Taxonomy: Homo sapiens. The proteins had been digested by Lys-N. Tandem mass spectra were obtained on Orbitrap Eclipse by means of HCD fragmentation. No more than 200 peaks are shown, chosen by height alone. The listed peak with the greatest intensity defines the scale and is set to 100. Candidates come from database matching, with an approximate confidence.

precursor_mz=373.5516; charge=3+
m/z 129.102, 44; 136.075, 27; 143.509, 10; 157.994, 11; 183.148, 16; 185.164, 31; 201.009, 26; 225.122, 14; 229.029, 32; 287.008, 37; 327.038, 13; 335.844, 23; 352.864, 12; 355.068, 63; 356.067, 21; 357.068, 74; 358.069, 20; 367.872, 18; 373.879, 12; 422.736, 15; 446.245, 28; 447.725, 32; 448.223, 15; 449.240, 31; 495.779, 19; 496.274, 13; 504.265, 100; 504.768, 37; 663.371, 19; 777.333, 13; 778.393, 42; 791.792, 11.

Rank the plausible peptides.
KVIDTLHRH (confident)

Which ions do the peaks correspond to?
778.393: y6+; 449.240: y3+; 446.245: y7++; 495.779: y8++; 663.371: y5+; 367.872: parent-NH3+++; 225.122: y3++

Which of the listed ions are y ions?
y3, y5, y6, y7 and y8.

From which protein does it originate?
Damage-control phosphatase ARMT1 (ARMT1, Q9H993), residues 31 to 39.